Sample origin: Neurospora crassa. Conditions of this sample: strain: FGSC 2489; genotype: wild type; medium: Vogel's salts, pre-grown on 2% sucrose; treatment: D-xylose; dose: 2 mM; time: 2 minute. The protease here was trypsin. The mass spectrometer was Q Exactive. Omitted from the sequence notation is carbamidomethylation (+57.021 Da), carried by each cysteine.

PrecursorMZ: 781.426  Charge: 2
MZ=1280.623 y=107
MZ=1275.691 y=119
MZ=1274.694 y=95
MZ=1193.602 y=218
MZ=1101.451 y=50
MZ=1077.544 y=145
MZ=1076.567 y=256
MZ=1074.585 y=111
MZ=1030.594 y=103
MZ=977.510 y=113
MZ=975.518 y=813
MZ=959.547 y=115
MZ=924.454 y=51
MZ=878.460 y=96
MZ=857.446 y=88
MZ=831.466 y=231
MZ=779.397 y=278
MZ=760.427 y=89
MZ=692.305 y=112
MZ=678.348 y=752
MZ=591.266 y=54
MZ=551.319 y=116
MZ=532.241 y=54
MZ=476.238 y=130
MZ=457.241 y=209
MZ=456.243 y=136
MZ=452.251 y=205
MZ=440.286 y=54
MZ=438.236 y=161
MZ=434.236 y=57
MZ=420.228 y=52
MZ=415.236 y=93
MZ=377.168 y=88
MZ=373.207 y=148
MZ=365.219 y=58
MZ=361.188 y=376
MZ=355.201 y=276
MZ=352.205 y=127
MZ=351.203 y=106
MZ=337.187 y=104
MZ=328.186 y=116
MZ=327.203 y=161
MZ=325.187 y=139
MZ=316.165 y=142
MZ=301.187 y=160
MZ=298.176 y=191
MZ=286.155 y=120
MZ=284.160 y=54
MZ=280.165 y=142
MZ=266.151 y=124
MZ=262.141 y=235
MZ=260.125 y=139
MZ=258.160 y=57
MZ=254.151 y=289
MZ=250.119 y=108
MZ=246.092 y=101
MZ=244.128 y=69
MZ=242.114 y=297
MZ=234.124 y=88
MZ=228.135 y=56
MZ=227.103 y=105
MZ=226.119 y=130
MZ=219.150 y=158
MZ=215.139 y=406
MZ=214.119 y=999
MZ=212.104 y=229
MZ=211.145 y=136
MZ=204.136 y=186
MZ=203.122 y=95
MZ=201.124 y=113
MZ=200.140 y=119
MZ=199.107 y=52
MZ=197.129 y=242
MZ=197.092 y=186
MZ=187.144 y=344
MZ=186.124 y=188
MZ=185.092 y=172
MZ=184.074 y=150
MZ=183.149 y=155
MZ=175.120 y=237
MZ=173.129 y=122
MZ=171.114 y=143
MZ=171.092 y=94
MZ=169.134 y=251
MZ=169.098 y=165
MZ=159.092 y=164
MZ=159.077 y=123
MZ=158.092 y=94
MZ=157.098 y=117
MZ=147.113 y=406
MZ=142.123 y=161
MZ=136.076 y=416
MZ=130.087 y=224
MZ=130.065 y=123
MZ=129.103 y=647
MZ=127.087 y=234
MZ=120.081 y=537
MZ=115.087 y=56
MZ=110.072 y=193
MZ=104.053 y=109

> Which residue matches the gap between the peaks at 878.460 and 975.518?
The gap comes to 97.058. The residue that fits is proline (P), residue mass 97.053.

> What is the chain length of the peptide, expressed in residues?
15 residues in total.

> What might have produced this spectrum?
LTGTLTPVTPESFAK
Est. probability: 99%

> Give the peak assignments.
120.081: imm(F), 129.103: y1-H2O, 130.087: y1-NH3, 147.113: y1, 187.144: a2, 197.129: b2-H2O, 200.140: y2-H2O, 201.124: y2-NH3, 215.139: b2, 242.114: TGT-H2O internal, 254.151: b3-H2O, 260.125: TGT internal, 280.165: TPV-H2O internal, 298.176: TPV internal, 355.201: b4-H2O, 365.219: y3, 373.207: b4, 434.236: y4-H2O, 452.251: y4, 532.241: PESFA internal, 678.348: y6, 779.397: y7, 878.460: y8, 975.518: y9, 1076.567: y10

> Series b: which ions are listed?
b2 and b4.

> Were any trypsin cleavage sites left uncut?
None present.

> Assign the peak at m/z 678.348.
The signal at m/z 678.348 corresponds to y6, namely the last 6 residues (PESFAK), charge 1+.